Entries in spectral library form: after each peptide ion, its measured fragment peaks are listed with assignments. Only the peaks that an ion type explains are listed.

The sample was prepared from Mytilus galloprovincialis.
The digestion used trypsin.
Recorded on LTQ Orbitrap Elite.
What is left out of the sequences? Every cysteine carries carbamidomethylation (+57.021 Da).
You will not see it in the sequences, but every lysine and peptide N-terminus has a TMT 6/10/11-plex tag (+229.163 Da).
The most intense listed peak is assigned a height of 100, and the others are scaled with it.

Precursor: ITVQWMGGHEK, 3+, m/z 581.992
101.070|9 = imm Q
104.053|8 = imm M
110.071|45 = imm H
159.092|76 = imm W
228.135|3 = internal VQ
230.170|60 = cleaved tag
252.109|6 = internal GGH
267.110|3 = internal HE
315.259|9 = a1
343.255|22 = b1
376.276|35 = y1
444.302|36 = b2
487.307|4 = y2-H2O
505.319|49 = y2
515.375|10 = a3
525.359|5 = b3-H2O
543.371|54 = b3
642.378|14 = y3
643.434|11 = a4
671.429|100 = b4
699.401|15 = y4
756.420|59 = y5
857.510|20 = b5
887.460|22 = y6
988.551|4 = b6
1045.567|5 = b7
1073.542|8 = y7
1102.593|7 = b8
ID confidence: secure, 99%

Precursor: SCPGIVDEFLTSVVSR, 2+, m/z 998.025
120.081|31 = imm F
175.120|42 = y1
230.170|86 = cleaved tag
245.127|17 = y2-NH3
317.204|29 = b1
449.240|49 = a2
477.233|37 = b2
631.306|44 = b4
744.398|24 = b5
1037.559|100 = y9
1152.583|57 = y10
1234.593|47 = b9
1251.667|32 = y11
1517.745|34 = b12-H2O
1518.810|68 = y14
1678.833|45 = y15
ID confidence: secure, 99%

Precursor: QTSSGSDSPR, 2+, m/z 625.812
175.118|33 = y1
230.170|48 = cleaved tag
255.145|39 = y2-NH3
272.172|24 = y2
358.229|24 = b1
359.204|100 = y3
777.390|25 = b6
892.417|68 = b7
893.404|54 = y9
ID confidence: secure, 98%